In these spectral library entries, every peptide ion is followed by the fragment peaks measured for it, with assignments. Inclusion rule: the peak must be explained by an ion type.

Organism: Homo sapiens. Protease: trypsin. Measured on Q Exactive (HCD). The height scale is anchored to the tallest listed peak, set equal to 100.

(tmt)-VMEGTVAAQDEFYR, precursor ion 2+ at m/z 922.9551
120.081 ... 26 [Imm-F];
136.076 ... 11 [Imm-Y];
158.092 ... 7 [y1-NH3];
175.119 ... 23 [y1];
201.124 ... 2 [TV internal];
230.170 ... 100 [intact tag];
244.093 ... 5 [QD internal];
301.244 ... 38 [a1];
315.130 ... 4 [AQD internal];
321.155 ... 12 [y2-NH3];
329.238 ... 42 [b1];
338.182 ... 4 [y2];
373.135 ... 2 [QDE internal];
460.279 ... 17 [b2];
468.225 ... 4 [y3-NH3];
485.252 ... 19 [y3];
561.326 ... 10 [a3];
589.322 ... 16 [b3];
596.283 ... 5 [y4-H2O];
614.293 ... 49 [y4];
646.343 ... 7 [b4];
719.397 ... 6 [a5];
729.318 ... 4 [y5];
729.383 ... 7 [b5-H2O];
747.390 ... 24 [b5];
818.462 ... 4 [a6];
828.448 ... 6 [b6-H2O];
846.461 ... 18 [b6];
857.379 ... 2 [y6];
913.949 ... 4 [precursor-H2O^2];
917.495 ... 20 [b7];
928.417 ... 5 [y7];
988.536 ... 11 [b8];
999.450 ... 11 [y8];
1098.521 ... 6 [y9];
1116.601 ... 4 [b9];
1199.571 ... 4 [y10];
1231.619 ... 11 [b10];
1256.590 ... 20 [y11];
1360.658 ... 5 [b11];
1385.629 ... 7 [y12];
1516.671 ... 25 [y13]
Est. probability: 99%